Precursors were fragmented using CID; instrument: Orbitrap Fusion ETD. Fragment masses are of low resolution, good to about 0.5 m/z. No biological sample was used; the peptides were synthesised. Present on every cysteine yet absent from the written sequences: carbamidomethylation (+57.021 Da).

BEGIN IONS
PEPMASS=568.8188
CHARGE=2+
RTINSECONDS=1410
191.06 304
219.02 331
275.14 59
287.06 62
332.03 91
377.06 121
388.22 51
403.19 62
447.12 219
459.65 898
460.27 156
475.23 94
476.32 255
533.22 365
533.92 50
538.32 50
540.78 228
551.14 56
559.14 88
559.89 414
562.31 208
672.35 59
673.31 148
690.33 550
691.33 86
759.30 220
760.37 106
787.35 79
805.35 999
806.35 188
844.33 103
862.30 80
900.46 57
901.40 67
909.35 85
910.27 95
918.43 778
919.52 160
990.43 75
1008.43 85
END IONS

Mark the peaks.
805.35 (y(7)); 459.65 (y(8) 2+); 918.43 (y(8)); 690.33 (y(6)); 559.89 (parent-H2O 2+); 533.22 (y(9) 2+); 219.02 (b(2)); 191.06 (a(2)); 447.12 (b(4)); 562.31 (y(5)); 806.35 (y(7) isotope); 919.52 (y(8) isotope); 673.31 (y(6)-NH3); 844.33 (b(8)-H2O); 475.23 (y(4)); 332.03 (b(3)); 691.33 (y(6) isotope); 862.30 (b(8)); 787.35 (y(7)-H2O); 990.43 (b(9)); 901.40 (y(8)-NH3); 403.19 (y(7) 2+); 275.14 (y(2)); 672.35 (y(6)-H2O); 900.46 (y(8)-H2O); 388.22 (y(3))

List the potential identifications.
AFIDQSSLKK
Probability: 0.99

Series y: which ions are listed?
y2, y3, y4, y5, y6, y7, y8 and y9.